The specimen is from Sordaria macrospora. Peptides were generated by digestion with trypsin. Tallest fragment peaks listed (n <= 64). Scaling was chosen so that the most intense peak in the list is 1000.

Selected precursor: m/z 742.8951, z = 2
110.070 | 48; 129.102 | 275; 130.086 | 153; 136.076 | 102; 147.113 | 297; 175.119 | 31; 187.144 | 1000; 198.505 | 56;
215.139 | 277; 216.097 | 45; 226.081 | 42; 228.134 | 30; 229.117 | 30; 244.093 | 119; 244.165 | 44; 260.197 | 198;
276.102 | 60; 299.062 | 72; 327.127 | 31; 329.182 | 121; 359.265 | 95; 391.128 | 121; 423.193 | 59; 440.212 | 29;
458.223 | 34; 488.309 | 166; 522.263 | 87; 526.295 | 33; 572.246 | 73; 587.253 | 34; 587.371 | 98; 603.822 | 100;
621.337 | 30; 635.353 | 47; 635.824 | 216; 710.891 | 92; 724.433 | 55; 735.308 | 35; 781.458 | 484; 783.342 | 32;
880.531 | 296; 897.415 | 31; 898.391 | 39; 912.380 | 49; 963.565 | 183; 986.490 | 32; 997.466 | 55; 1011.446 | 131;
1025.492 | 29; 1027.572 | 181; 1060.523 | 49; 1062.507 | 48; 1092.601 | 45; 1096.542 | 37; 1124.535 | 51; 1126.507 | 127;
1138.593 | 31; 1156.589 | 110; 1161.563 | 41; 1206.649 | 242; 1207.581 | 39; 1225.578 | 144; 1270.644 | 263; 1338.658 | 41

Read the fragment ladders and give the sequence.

Precursor m/z 742.8951, charge 2+, neutral mass 1483.776 Da.

The y series is read from the C-terminus and starts from water plus a proton (19.018):
y1 147.113: +128.095 = K
y2 260.197: +113.084 = L/I
y3 359.265: +99.068 = V
y4 488.309: +129.044 = E
y5 587.371: +99.062 = V
y6 724.433: +137.062 = H
y7 781.458: +57.025 = G
y8 880.531: +99.073 = V
y9 1027.572: +147.041 = M(+15.99)
y11 1270.644: +243.072 = possibly D + Q, or E + N
What remains between the final y ion and the whole peptide (MH+)? 214.14 = possibly L/I + T

Reading from the N-terminal end, the b series starts at a proton (1.007):
b2 215.139: +214.132 = possibly L/I + T
b3 329.182: +114.043 = N
b4 458.223: +129.041 = E
b? 898.391: +440.168 = an unassigned stretch
b? 997.466: +99.075 = V
b? 1126.507: +129.041 = E
b? 1225.578: +99.071 = V
b? 1338.658: +113.080 = L/I
Last b ion to whole peptide (MH+, less water): 128.11 = K

Reading, N- to C-terminus: [214.132 Da]NEM[+15.9949]VGHVEVLK (unresolved stretches are given as masses). Read L as L or I.

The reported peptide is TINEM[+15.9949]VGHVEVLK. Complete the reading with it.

- TI: calculated 214.132, observed 214.132
Calculated mass 1483.770 Da; observed 1483.776 Da.

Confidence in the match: high
Explained peaks: 110.070 -> immonium H, 129.102 -> y1-18, 130.086 -> y1-17, 147.113 -> y1, 187.144 -> a2, 215.139 -> b2, 216.097 -> internal NE-28, 226.081 -> internal NE-18, 228.134 -> internal IN, 229.117 -> internal VE, 244.093 -> internal NE, 260.197 -> y2, 329.182 -> b3, 359.265 -> y3, 391.128 -> internal NEM[+15.9949], 440.212 -> b4-18, 458.223 -> b4, 488.309 -> y4, 587.253 -> b5-18, 587.371 -> y5, 603.822 -> y11-64^2, 635.824 -> y11^2, 710.891 -> prec-64^2, 724.433 -> y6, 781.458 -> y7, 880.531 -> y8, 898.391 -> b8, 963.565 -> y9-64, 997.466 -> b9, 1027.572 -> y9, 1092.601 -> y10-64, 1126.507 -> b10, 1138.593 -> y10-18, 1156.589 -> y10, 1206.649 -> y11-64, 1207.581 -> b11-18, 1225.578 -> b11, 1270.644 -> y11, 1338.658 -> b12